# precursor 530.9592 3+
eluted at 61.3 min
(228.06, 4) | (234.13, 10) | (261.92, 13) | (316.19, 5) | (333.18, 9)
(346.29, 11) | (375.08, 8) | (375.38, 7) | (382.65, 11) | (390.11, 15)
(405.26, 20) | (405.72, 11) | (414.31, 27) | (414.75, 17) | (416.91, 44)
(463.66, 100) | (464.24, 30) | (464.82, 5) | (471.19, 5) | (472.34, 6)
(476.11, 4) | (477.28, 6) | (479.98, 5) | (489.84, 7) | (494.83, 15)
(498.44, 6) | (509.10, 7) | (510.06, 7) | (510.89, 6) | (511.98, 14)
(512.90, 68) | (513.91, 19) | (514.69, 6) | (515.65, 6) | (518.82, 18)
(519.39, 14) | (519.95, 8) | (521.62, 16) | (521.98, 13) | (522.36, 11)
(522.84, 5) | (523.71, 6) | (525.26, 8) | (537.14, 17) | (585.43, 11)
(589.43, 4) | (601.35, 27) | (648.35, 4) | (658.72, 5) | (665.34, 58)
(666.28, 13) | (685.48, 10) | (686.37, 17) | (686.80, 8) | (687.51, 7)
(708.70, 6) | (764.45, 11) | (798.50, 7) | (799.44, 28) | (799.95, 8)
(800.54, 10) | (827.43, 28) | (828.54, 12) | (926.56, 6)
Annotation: {"y3": 390.11, "y4": 537.14, "y5": 665.34, "y5 2+": 333.18, "y6": 764.45, "y6 2+": 382.65, "b4": 498.44, "b7": 827.43, "b7 2+": 414.31, "b8": 926.56, "b8 2+": 463.66, "b10 2+": 601.35, "y5-NH3": 648.35, "b7-H2O 2+": 405.26, "b9-H2O 2+": 518.82, "y5 13C": 666.28, "b7 13C": 828.54}
Match: RLDLESLVQFNTR, 99%
Mods: none
Molecular formula: C69H115N21O22
Precursor mass error: +2.0 ppm
Bond coverage: 5 of 12
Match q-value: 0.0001
Measured neutral mass: 1589.856 Da
Order not fixed by the main ion series: R1-L4, E5-L7, N11-R13

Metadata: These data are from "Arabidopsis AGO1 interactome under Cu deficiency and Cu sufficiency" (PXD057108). Biological source: Arabidopsis thaliana. The sample: strain: Col-0; material: seedlings; time: 12 days growth; extract: Strep-Tactin affinity purification of TST-AGO1 complexes. Digested with trypsin. Instrument: Orbitrap Fusion; fragmentation: CID. The fragment scans are low resolution (about ±0.5 m/z).